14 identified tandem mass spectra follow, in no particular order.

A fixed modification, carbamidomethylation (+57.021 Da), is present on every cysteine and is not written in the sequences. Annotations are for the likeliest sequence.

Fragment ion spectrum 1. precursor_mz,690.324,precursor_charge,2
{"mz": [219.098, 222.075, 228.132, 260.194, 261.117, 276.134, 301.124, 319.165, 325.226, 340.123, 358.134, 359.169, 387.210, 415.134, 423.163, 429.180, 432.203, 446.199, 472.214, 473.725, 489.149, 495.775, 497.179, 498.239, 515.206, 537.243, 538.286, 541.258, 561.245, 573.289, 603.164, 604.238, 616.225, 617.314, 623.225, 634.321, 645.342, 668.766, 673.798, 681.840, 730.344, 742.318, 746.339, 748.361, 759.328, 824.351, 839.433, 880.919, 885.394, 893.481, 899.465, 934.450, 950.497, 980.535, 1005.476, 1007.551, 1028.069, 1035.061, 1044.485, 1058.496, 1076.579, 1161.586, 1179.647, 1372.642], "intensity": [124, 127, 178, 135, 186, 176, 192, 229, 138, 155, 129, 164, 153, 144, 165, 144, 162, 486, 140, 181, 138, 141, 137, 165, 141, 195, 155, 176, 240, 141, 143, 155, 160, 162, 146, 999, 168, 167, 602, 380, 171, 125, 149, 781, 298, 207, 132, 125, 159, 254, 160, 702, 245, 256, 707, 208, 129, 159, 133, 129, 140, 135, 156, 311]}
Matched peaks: 319.165 -> y3 | 634.321 -> y6 | 748.361 -> y7 | 934.450 -> y8 | 1005.476 -> y9 | 446.199 -> b4 | 746.339 -> b6 | 730.344 -> y7-H2O | 358.134 -> b3-NH3 | 429.180 -> b4-NH3 | 359.169 -> int NPF
Putative peptide: NPYAWNPFADGK (probable, 90%)
Source protein: Phospholipid-transporting ATPase IK (Atp8b3, Q6UQ17) | Position in protein: 442-453 | Residues the ladder does not order: N1-Y3, P7-A9, D10-K12

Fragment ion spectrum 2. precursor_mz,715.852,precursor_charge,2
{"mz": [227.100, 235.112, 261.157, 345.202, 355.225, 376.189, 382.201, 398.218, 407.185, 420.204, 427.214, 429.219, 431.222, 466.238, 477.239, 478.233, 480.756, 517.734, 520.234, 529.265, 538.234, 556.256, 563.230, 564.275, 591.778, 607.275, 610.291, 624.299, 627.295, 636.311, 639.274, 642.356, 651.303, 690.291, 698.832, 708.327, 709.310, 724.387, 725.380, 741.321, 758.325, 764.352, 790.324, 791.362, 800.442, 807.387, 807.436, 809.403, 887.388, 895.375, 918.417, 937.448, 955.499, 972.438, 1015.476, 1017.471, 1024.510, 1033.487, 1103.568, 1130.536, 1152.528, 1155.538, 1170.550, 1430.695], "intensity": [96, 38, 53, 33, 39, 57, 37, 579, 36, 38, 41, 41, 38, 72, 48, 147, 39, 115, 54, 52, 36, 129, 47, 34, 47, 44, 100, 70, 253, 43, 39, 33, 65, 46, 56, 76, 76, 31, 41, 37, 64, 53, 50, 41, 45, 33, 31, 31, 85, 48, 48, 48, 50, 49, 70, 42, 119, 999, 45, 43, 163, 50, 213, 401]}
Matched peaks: 478.233 -> y4 | 607.275 -> y5 | 708.327 -> y6 | 807.387 -> y7 | 1033.487 -> y9 | 1170.550 -> y10 | 261.157 -> b2 | 398.218 -> b3 | 477.239 -> b8²⁺ | 1024.510 -> b9 | 1155.538 -> b10 | 918.417 -> y8-H2O | 1015.476 -> y9-H2O | 1152.528 -> y10-H2O | 1430.695 -> precursor | 227.100 -> int PE | 556.256 -> int PEVTE | 627.295 -> int PEVTEA
Putative peptide: FLHPEVTEAMEK (confident, 99%)
Residues the ladder does not order: F1-L2, P4-E5, E11-K12

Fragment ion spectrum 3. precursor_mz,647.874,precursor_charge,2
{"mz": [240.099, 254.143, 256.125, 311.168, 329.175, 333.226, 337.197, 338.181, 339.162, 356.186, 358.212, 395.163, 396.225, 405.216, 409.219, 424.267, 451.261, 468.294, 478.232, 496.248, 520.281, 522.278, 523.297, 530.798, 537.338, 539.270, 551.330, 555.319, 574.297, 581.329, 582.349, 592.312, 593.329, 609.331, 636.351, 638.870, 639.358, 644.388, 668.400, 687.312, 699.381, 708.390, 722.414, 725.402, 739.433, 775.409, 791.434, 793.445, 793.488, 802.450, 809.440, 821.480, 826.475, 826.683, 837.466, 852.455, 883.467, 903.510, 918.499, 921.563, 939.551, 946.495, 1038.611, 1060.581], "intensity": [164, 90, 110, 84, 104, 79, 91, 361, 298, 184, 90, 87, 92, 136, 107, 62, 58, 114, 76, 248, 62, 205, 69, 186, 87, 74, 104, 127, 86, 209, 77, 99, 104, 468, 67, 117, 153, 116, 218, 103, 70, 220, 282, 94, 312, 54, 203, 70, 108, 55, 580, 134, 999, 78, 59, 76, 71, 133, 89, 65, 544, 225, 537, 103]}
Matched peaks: 468.294 -> y4 | 555.319 -> y5 | 668.400 -> y6 | 739.433 -> y7 | 826.475 -> y8 | 939.551 -> y9 | 1038.611 -> y10 | 356.186 -> b3 | 921.563 -> y9-H2O | 240.099 -> b2-NH3 | 338.181 -> b3-H2O | 339.162 -> b3-NH3 | 451.261 -> b4-H2O | 539.270 -> b5-NH3 | 609.331 -> b6-H2O | 722.414 -> b7-H2O | 809.440 -> b8-H2O | 946.495 -> b9-H2O | 1060.581 -> b10-NH3 | 530.798 -> b10-NH3²⁺ | 638.870 -> precursor-H2O²⁺ | 639.358 -> precursor-NH3²⁺
Putative peptide: QQVLSALSHIAK (confident, 99%)
Source protein: Sperm-associated antigen 6 (Spag6, Q3V0U9) | Position in protein: 227-238 | Residues the ladder does not order: H9-K12

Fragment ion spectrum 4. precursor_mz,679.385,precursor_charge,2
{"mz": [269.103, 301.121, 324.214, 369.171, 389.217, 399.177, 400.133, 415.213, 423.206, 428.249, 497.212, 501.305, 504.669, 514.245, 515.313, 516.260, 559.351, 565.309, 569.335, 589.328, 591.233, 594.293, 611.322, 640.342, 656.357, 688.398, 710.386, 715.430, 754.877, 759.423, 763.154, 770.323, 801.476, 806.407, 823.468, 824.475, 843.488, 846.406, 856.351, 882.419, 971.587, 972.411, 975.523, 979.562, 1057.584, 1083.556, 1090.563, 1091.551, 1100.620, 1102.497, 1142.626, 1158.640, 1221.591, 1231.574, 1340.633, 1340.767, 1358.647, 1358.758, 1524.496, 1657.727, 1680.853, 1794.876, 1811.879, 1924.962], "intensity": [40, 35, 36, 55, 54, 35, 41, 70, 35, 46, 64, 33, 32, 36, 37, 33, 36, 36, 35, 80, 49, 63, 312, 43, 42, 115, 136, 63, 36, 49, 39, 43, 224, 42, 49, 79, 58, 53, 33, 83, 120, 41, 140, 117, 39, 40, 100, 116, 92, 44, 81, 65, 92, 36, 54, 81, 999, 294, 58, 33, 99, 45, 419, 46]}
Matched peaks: 559.351 -> y5 | 688.398 -> y6 | 801.476 -> y7 | 971.587 -> y9 | 1100.620 -> y10 | 369.171 -> b3-H2O
Putative peptide: EKEGILEAVTIR (probable, 90%)
Source protein: Cilia- and flagella-associated protein 45 (Cfap45, Q9D9U9) | Position in protein: 134-145 | Residues the ladder does not order: E1-K2, G4-I5, A8-R12

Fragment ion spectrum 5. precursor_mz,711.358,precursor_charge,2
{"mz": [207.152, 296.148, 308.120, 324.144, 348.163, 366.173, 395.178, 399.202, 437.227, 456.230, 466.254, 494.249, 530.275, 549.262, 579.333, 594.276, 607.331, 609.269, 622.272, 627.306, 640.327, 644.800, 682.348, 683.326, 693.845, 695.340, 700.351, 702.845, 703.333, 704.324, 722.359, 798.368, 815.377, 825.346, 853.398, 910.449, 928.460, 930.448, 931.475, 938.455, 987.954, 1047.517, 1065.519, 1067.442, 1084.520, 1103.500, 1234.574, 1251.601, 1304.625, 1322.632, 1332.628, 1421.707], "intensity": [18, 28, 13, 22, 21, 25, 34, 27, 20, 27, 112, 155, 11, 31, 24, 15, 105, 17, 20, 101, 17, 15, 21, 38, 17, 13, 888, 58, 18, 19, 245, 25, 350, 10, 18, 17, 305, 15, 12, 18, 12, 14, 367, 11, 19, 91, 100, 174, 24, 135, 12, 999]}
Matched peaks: 456.230 -> y4 | 700.351 -> y6 | 815.377 -> y7 | 928.460 -> y8 | 1065.519 -> y9 | 1251.601 -> y10 | 1322.632 -> y11 | 494.249 -> b4 | 607.331 -> b5 | 722.359 -> b6 | 683.326 -> y6-NH3 | 910.449 -> y8-H2O | 1047.517 -> y9-H2O | 1234.574 -> y10-NH3 | 1304.625 -> y11-H2O | 466.254 -> a4 | 702.845 -> precursor-NH3²⁺ | 1421.707 -> precursor | 296.148 -> int WH-CO | 324.144 -> int WH | 366.173 -> int HID | 395.178 -> int AWH | 437.227 -> int WHI
Putative peptide: VAWHIDPFGHSR (confident, 99%)
Source protein: Lysosomal alpha-mannosidase (Man2b1, O09159) | Position in protein: 191-202 | Residues the ladder does not order: P7-F8, G9-R12

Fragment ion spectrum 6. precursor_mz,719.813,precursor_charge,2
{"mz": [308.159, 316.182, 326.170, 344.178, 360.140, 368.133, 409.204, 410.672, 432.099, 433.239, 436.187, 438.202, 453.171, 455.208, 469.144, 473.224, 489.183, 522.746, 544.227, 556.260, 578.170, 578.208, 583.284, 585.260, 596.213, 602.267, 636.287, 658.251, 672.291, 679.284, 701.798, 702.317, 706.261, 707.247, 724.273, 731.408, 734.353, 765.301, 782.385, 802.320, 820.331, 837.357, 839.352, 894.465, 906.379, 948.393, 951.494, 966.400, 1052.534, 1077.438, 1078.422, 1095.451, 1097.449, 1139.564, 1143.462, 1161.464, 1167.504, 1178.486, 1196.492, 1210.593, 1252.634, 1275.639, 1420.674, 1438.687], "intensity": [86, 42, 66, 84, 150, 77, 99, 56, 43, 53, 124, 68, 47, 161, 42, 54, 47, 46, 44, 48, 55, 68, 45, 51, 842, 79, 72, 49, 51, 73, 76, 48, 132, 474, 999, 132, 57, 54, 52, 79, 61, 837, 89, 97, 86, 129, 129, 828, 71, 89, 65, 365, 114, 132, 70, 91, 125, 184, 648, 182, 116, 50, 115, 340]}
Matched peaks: 436.187 -> y3 | 596.213 -> y4 | 724.273 -> y5 | 837.357 -> y6 | 966.400 -> y7 | 1095.451 -> y8 | 1196.492 -> y9 | 344.178 -> b3 | 473.224 -> b4 | 602.267 -> b5 | 578.208 -> y4-H2O | 706.261 -> y5-H2O | 707.247 -> y5-NH3 | 820.331 -> y6-NH3 | 410.672 -> y6-NH3²⁺ | 948.393 -> y7-H2O | 1077.438 -> y8-H2O | 1078.422 -> y8-NH3 | 1178.486 -> y9-H2O | 326.170 -> b3-H2O | 455.208 -> b4-H2O | 316.182 -> a3 | 360.140 -> int TEE | 578.170 -> int QCCE
Putative peptide: ELTEELQCCEK (confident, 99%)
Source protein: Coiled-coil domain-containing protein 136 (Ccdc136, Q3TVA9) | Position in protein: 885-895 | Residues the ladder does not order: E1-L2, C9-K11

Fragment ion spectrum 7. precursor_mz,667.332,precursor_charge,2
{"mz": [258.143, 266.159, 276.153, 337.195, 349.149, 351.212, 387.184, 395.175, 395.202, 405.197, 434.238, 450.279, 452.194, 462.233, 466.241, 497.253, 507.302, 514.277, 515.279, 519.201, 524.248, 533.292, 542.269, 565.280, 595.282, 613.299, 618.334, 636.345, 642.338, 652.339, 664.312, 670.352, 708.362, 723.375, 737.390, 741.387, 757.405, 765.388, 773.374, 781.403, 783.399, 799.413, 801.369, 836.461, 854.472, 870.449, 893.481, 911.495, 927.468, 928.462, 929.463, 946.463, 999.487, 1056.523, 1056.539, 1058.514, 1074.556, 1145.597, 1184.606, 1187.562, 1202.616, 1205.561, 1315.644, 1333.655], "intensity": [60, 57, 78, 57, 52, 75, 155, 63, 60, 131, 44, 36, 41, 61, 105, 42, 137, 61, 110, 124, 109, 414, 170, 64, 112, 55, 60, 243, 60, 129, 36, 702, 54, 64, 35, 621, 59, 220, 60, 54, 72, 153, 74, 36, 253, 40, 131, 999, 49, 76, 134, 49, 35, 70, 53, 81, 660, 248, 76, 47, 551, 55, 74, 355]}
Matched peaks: 276.153 -> y2 | 405.197 -> y3 | 533.292 -> y4 | 670.352 -> y5 | 741.387 -> y6 | 854.472 -> y7 | 911.495 -> y8 | 1074.556 -> y9 | 1145.597 -> y10 | 1202.616 -> y11 | 664.312 -> b7 | 801.369 -> b8 | 929.463 -> b9 | 1058.514 -> b10 | 1187.562 -> b11 | 258.143 -> y2-H2O | 387.184 -> y3-H2O | 515.279 -> y4-H2O | 652.339 -> y5-H2O | 723.375 -> y6-H2O | 836.461 -> y7-H2O | 893.481 -> y8-H2O | 1056.539 -> y9-H2O | 1184.606 -> y11-H2O | 773.374 -> a8 | 1333.655 -> precursor | 266.159 -> int HK | 349.149 -> int GAYG | 395.202 -> int HKE | 450.279 -> int LAHK | 466.241 -> int AHKE | 524.248 -> int HKEE
Putative peptide: MGAYGLAHKEEK (confident, 99%)
Source protein: Epididymal-specific lipocalin-5 (Lcn5, A2AJB7) | Position in protein: 53-64 | Residues the ladder does not order: none

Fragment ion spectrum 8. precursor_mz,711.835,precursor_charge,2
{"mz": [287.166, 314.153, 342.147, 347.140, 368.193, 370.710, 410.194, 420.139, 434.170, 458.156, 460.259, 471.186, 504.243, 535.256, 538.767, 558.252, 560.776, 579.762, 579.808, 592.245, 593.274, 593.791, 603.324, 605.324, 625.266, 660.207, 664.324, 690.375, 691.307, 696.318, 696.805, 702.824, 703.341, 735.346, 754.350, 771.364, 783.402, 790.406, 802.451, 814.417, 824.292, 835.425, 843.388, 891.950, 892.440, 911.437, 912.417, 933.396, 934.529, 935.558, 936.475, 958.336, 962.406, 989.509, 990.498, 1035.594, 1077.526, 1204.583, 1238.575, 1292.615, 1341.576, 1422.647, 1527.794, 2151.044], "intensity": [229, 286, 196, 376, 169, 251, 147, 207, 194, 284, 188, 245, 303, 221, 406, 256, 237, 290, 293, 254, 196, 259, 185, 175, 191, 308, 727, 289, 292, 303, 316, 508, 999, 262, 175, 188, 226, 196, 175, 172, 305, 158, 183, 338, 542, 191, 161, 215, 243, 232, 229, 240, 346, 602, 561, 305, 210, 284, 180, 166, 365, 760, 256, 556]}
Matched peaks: 664.324 -> y6 | 892.440 -> y8 | 989.509 -> y9 | 538.767 -> y10²⁺ | 1204.583 -> y11 | 347.140 -> b3 | 434.170 -> b4 | 287.166 -> y3-H2O | 593.791 -> y11-H2O²⁺ | 702.824 -> precursor-H2O²⁺
Putative peptide: MSQSPEVLDMASK (probable, 90%)
Source protein: Laminin subunit alpha-3 (Lama3, Q61789) | Position in protein: 2900-2912 | Residues the ladder does not order: M1-S2, E6-V7, L8-K13

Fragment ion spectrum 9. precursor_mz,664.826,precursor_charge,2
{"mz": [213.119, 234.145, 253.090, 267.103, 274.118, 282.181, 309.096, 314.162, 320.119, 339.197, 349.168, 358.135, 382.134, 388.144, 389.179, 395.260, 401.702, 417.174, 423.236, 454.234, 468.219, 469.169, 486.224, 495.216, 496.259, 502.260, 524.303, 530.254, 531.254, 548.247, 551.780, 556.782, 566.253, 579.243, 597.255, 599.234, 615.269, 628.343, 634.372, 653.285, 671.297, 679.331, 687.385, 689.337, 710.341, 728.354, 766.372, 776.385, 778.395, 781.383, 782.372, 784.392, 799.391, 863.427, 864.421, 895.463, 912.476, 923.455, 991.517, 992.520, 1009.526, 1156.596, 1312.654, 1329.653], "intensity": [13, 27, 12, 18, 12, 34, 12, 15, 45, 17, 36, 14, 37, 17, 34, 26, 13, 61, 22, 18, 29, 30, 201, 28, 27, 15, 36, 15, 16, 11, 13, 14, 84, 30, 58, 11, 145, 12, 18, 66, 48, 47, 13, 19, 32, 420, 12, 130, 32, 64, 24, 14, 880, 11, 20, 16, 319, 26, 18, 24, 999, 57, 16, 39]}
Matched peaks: 234.145 -> y2 | 349.168 -> y3 | 486.224 -> y4 | 615.269 -> y5 | 728.354 -> y6 | 799.391 -> y7 | 912.476 -> y8 | 1009.526 -> y9 | 1156.596 -> y10 | 320.119 -> b3 | 417.174 -> b4 | 530.254 -> b5 | 548.247 -> b10²⁺ | 468.219 -> y4-H2O | 597.255 -> y5-H2O | 710.341 -> y6-H2O | 781.383 -> y7-H2O | 782.372 -> y7-NH3 | 991.517 -> y9-H2O | 496.259 -> y9-H2O²⁺ | 389.179 -> a4 | 502.260 -> a5 | 253.090 -> int HD | 282.181 -> int PIA | 382.134 -> int EHD | 395.260 -> int PIAL | 495.216 -> int LEHD | 524.303 -> int PIALE
Putative peptide: GDFPIALEHDSK (confident, 99%)
Source protein: Parkin coregulated gene protein homolog (Pacrg, Q9DAK2) | Position in protein: 63-74 | Residues the ladder does not order: G1-D2, S11-K12

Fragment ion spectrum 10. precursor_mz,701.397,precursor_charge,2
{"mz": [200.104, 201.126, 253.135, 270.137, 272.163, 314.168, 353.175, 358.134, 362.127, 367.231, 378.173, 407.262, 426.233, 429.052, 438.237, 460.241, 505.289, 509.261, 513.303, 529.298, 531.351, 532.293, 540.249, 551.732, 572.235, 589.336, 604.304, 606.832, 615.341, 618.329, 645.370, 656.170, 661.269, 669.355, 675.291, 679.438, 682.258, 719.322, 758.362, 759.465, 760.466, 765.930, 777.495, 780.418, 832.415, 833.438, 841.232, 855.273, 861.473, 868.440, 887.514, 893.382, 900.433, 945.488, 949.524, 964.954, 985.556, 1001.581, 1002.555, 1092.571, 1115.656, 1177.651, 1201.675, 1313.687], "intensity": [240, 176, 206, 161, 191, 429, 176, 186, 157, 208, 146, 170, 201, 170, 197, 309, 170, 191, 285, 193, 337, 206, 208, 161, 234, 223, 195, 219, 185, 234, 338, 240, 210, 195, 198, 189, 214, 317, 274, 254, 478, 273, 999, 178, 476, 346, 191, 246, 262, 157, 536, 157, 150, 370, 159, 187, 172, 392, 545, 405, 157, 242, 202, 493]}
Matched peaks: 531.351 -> y5 | 759.465 -> y7 | 887.514 -> y8 | 1001.581 -> y9 | 1201.675 -> y11 | 201.126 -> b2 | 758.362 -> b7
Putative peptide: LSSLNQDLLSALK (probable, 90%)
Source protein: Dystrophin (Dmd, P11531) | Position in protein: 622-634 | Residues the ladder does not order: L1-S2, S3-L4, L9-K13

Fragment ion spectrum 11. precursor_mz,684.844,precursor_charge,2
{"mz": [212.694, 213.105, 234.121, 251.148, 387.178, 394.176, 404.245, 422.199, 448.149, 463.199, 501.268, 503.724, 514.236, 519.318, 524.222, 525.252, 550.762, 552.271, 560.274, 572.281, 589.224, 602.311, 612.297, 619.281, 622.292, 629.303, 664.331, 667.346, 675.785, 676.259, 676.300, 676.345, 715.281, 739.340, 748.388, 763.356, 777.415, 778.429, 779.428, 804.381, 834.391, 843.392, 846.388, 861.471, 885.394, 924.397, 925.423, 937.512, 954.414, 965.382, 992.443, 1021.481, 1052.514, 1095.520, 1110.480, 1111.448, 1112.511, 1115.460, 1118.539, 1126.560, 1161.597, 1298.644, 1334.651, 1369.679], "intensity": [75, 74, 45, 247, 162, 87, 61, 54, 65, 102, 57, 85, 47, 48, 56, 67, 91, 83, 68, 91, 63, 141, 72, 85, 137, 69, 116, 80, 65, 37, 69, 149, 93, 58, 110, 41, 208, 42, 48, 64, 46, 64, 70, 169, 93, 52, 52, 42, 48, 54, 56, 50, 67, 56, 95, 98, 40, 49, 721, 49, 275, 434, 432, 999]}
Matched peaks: 404.245 -> y3 | 777.415 -> y6 | 1021.481 -> y8 | 1118.539 -> y9 | 251.148 -> b2 | 739.340 -> b6 | 550.762 -> y9-H2O²⁺
Putative peptide: LHPEDFPEKEK (confident, 99%)
Source protein: NADH dehydrogenase [ubiquinone] 1 subunit C2 (Ndufc2, Q9CQ54) | Position in protein: 96-106 | Residues the ladder does not order: L1-H2, E4-D5, P7-E8, K9-K11

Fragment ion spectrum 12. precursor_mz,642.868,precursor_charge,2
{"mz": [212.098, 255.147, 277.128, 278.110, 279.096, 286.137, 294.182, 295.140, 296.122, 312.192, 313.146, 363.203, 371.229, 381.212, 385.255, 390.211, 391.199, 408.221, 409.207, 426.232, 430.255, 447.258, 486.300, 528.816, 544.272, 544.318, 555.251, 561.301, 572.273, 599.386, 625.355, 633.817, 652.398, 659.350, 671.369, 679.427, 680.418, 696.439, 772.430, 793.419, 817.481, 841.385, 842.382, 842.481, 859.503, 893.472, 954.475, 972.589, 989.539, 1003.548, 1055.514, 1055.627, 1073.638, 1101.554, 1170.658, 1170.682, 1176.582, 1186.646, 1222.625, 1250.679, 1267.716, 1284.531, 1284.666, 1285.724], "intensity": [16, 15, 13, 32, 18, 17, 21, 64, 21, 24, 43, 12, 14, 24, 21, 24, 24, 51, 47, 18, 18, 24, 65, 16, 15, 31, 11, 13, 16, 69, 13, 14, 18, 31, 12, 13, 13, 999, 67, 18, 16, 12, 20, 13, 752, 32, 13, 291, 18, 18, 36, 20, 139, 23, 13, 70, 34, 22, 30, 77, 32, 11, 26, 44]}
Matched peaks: 385.255 -> y3 | 486.300 -> y4 | 599.386 -> y5 | 696.439 -> y6 | 859.503 -> y7 | 430.255 -> y7²⁺ | 972.589 -> y8 | 1073.638 -> y9 | 1170.682 -> y10 | 313.146 -> b3 | 426.232 -> b4 | 255.147 -> y2-NH3 | 842.481 -> y7-NH3 | 1055.627 -> y9-H2O | 528.816 -> y9-NH3²⁺ | 295.140 -> b3-H2O | 296.122 -> b3-NH3 | 408.221 -> b4-H2O | 409.207 -> b4-NH3 | 572.273 -> b5-NH3 | 294.182 -> int PTI-H2O | 312.192 -> int PTI
Putative peptide: NPTIYPLTLPR (confident, 99%)
Residues the ladder does not order: L9-R11

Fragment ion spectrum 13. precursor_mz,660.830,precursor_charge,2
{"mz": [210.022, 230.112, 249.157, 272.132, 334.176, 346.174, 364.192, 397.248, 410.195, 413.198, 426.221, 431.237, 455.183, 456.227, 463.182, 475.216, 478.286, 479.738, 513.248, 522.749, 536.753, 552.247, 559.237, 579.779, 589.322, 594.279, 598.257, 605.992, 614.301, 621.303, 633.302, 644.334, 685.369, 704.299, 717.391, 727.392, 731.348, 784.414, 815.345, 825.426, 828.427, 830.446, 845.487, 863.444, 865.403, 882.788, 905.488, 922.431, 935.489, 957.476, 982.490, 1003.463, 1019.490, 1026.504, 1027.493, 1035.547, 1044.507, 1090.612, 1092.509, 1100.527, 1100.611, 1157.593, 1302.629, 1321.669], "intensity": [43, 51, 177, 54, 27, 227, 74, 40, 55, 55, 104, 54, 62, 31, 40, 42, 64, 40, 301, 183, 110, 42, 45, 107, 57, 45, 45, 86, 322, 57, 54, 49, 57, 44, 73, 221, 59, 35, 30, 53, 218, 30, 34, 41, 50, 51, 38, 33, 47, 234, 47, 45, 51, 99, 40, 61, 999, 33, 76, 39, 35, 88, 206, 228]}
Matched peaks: 426.221 -> y3 | 513.248 -> y4 | 614.301 -> y5 | 727.392 -> y6 | 828.427 -> y7 | 957.476 -> y8 | 1044.507 -> y9 | 1157.593 -> y10 | 594.279 -> b5 | 272.132 -> y2-NH3 | 1026.504 -> y9-H2O | 346.174 -> b3-H2O | 475.216 -> b4-H2O | 249.157 -> a2
Putative peptide: YLSETLTSHNR (confident, 99%)
Source protein: Leucine-rich repeat-containing protein 34 (Lrrc34, Q9DAM1) | Position in protein: 292-302 | Residues the ladder does not order: H9-R11

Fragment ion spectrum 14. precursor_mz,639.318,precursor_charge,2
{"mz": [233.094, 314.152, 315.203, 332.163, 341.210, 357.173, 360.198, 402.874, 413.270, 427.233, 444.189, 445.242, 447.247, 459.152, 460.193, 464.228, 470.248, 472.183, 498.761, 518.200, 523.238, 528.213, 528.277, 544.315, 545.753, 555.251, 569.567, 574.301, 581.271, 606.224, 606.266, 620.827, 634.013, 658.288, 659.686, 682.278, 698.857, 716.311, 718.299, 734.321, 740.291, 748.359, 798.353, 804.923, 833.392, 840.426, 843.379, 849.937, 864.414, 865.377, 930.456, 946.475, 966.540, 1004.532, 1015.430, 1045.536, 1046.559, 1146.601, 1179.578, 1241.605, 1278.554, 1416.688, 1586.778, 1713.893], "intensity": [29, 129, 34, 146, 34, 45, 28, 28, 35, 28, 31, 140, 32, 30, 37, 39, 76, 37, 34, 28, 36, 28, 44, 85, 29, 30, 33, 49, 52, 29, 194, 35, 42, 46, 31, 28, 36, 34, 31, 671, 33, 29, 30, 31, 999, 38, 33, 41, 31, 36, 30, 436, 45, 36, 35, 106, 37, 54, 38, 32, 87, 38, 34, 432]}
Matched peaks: 606.266 -> y6 | 734.321 -> y7 | 833.392 -> y8 | 946.475 -> y9 | 1045.536 -> y10 | 1146.601 -> y11 | 233.094 -> b2 | 332.163 -> b3 | 445.242 -> b4 | 544.315 -> b5 | 460.193 -> y5-NH3 | 716.311 -> y7-H2O | 314.152 -> b3-H2O | 427.233 -> b4-H2O | 357.173 -> int VQE
Putative peptide: MTVIVQEMGGGR (confident, 99%)
Source protein: Probable cation-transporting ATPase 13A4 (Atp13a4, Q5XF90) | Position in protein: 609-620 | Residues the ladder does not order: E7-R12

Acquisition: The sample comes from Mus musculus. Sperm lysed in 8 M urea with protease inhibitors, sonicated, BCA-quantified, trypsin-digested, TMT-labelled; UPLC coupled to timsTOF Pro; MaxQuant search against UniProt mouse. Protein cleavage by trypsin. The mass spectrometer used for acquisition was timsTOF Pro. Fragment m/z values are singly charged equivalents where a charge could be assigned, and as recorded otherwise.